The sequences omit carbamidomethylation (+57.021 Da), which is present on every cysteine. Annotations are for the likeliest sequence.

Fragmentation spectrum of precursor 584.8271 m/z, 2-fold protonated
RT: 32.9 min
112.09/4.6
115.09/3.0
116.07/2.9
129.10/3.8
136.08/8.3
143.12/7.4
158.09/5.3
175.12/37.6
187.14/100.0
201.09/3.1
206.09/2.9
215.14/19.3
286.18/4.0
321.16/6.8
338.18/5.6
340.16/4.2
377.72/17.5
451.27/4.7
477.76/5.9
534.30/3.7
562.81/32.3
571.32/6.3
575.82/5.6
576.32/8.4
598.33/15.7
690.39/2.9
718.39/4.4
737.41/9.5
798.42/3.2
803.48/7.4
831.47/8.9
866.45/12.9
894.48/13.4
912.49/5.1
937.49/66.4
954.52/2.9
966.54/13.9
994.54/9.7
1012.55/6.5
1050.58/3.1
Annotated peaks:
- 112.09: imm. R-17
- 136.08: imm. Y
- 158.09: y1-17
- 175.12: y1
- 187.14: a2
- 201.09: int. AE
- 215.14: b2
- 286.18: b3
- 321.16: y2-17
- 338.18: y2
- 377.72: y5^2+
- 451.27: y3
- 477.76: y7^2+
- 534.30: y8^2+
- 571.32: b5
- 575.82: prec-18^2+
- 576.32: prec-17^2+
- 598.33: y4
- 690.39: a6
- 718.39: b6
- 737.41: y5-17
- 803.48: a7
- 831.47: b7
- 866.45: y6-17
- 937.49: y7-17
- 954.52: y7
- 966.54: a8
- 994.54: b8
- 1050.58: y8-17
Candidate: TIAERFLYR, 0.99
PTMs: none; Theoretical neutral mass: 1167.6400 Da; Precursor error: -0.3 ppm

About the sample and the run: Experimental condition: run type: standard. Frag. method: HCD. No biological sample was used; the peptides were synthesised.